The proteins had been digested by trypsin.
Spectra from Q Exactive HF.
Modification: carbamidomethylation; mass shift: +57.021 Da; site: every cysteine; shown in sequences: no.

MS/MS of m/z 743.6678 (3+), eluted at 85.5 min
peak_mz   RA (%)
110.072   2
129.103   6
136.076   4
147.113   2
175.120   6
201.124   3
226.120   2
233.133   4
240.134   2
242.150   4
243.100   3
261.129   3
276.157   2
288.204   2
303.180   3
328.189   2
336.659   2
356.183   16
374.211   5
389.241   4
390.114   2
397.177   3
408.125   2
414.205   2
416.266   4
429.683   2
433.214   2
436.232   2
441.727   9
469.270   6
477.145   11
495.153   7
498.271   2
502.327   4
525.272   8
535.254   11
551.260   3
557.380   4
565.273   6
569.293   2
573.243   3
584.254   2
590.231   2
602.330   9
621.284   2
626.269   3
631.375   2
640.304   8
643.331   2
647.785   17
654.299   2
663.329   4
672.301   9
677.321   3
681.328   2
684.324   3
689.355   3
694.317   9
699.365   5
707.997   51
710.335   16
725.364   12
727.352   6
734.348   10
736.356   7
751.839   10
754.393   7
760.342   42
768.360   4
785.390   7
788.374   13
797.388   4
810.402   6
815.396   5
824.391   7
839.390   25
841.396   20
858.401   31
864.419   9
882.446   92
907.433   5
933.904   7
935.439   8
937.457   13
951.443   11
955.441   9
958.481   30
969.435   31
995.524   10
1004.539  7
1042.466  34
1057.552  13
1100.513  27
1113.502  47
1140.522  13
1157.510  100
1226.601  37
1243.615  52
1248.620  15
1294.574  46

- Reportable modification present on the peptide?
  Modifications to report: none.

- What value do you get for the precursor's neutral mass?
  2227.982 Da, the result of (m/z minus 1.00728) times 3.

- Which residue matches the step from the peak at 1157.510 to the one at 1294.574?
  The interval measures 137.064 and matches histidine (H), residue mass 137.059.

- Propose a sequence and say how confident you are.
  KYAMTDPQHGMQFEEFNR (confident, 99%)

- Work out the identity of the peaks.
  m/z 110.072: imm H
m/z 136.076: imm Y
m/z 175.120: y1
m/z 436.232: y3
m/z 565.273: y4
m/z 647.785: y10^2+
m/z 694.317: y5
m/z 751.839: y12-NH3^2+
m/z 760.342: y12^2+
m/z 841.396: y6
m/z 907.433: a8
m/z 933.904: y15^2+
m/z 935.439: b8
m/z 951.443: y7-H2O
m/z 969.435: y7
m/z 1157.510: y9
m/z 1294.574: y10

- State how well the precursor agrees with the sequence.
  We calculate m/z 743.6666, so the error is +1.6 ppm.